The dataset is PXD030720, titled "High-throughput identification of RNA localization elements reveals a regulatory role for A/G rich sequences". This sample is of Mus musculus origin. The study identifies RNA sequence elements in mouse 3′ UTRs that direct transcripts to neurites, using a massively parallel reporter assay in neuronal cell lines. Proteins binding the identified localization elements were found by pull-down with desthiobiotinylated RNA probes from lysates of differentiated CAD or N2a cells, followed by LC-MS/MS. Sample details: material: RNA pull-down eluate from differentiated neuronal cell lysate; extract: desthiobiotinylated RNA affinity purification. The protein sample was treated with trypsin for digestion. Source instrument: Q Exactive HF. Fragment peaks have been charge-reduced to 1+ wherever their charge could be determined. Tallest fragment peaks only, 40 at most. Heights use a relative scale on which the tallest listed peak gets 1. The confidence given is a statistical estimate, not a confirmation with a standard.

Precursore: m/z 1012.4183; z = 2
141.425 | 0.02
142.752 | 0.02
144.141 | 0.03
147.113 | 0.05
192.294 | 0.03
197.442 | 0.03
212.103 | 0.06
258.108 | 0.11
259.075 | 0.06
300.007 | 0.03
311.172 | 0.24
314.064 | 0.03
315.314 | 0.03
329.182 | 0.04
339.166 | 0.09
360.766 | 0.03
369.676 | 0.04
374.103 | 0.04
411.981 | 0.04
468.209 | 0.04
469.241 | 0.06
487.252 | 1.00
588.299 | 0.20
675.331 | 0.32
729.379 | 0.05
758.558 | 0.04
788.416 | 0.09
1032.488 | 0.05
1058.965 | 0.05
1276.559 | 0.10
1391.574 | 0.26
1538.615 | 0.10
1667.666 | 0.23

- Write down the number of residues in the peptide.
  18 residues.

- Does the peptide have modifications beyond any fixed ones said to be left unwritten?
  Yes, namely oxidation on M6.

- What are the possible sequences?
    EAGVEM(+15.99)DDEEDLSTPNEK (prob. 0.99)

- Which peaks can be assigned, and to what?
  y1: 147.11
int. PN: 212.10
b3: 258.11
b4-H2O: 339.17
b5-H2O: 468.21
y4-H2O: 469.24
y4: 487.25
y5: 588.30
y6: 675.33
y7: 788.42
y9: 1032.49
y11: 1276.56
y12: 1391.57
y13: 1538.62
y14: 1667.67